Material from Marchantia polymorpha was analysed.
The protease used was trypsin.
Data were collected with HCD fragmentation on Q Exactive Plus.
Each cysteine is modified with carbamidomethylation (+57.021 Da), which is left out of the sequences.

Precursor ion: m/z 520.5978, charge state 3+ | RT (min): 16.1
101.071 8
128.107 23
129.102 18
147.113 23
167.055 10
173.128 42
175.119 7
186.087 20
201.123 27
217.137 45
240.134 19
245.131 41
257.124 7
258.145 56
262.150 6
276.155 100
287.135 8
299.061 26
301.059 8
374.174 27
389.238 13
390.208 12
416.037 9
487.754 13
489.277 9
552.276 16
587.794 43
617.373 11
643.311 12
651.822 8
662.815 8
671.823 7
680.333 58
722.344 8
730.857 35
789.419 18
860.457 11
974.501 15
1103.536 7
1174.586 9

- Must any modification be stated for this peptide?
  No, none to report.

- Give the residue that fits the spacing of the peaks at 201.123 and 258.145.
  A residue mass of 57.021, that of glycine (G), matches the observed gap of 57.022.

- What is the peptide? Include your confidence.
  VTGQAENAGDKVQSR
Reliability: confident
Not ruled out: none in contention

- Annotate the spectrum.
  y(1) 175.12 | y(2) 262.15 | y(3) 390.21 | y(4) 489.28 | y(5) 617.37 | y(7) 789.42 | y(8) 860.46 | y(9) 974.50 | y(9)++ 487.75 | y(10) 1103.54 | y(10)++ 552.28 | y(11) 1174.59 | y(11)++ 587.79 | y(12)++ 651.82 | y(13)++ 680.33 | y(14)++ 730.86 | b(2) 201.12 | b(3) 258.15 | y(12)-NH3++ 643.31 | y(13)-NH3++ 671.82 | y(14)-NH3++ 722.34 | b(3)-H2O 240.13 | a(2) 173.13 | int. GQ 186.09 | int. GQA 257.12 | int. TGQ 287.14 | imm(Q) 101.07

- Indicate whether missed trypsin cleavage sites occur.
  n = 1; after K11.

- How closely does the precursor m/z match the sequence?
  We calculate m/z 520.5973, so the error is +1.0 ppm.

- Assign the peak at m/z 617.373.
  It is y(5) at m/z 617.373: the last 5 residues (KVQSR), charge 1+.